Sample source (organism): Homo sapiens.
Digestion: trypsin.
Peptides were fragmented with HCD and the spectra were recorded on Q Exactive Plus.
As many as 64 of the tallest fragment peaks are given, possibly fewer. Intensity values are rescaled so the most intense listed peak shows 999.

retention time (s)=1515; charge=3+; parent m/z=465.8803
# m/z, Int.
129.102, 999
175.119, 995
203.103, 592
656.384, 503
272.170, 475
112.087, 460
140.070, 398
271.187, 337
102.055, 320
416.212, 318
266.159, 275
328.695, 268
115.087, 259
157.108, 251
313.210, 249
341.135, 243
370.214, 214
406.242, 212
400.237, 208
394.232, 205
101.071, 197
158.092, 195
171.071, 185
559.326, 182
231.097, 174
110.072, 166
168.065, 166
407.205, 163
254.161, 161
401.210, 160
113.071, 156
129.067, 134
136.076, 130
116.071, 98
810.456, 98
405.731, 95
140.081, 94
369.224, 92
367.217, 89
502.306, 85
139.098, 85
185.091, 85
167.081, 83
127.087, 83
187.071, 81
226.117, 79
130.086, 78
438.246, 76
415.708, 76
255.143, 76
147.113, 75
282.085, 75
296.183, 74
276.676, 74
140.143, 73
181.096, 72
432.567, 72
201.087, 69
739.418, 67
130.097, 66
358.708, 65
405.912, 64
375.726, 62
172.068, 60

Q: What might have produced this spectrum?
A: TEGAEAT[Phospho]PGAQKR, probability 99%

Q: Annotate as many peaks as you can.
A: 101.071: imm. Q, 102.055: imm. E, 112.087: imm. R-NH3, 157.108: y1-H2O, 158.092: y1-NH3, 175.119: y1, 203.103: a2, 226.117: int PGA, 231.097: b2, 328.695: y6 2+, 370.214: y7-H3PO4 2+, 405.731: y8-H3PO4 2+, 502.306: y4, 559.326: y5, 656.384: y6, 739.418: y7-H3PO4, 810.456: y8-H3PO4

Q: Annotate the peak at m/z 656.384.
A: m/z 656.384 is y6: the last 6 residues (PGAQKR), charge 1+.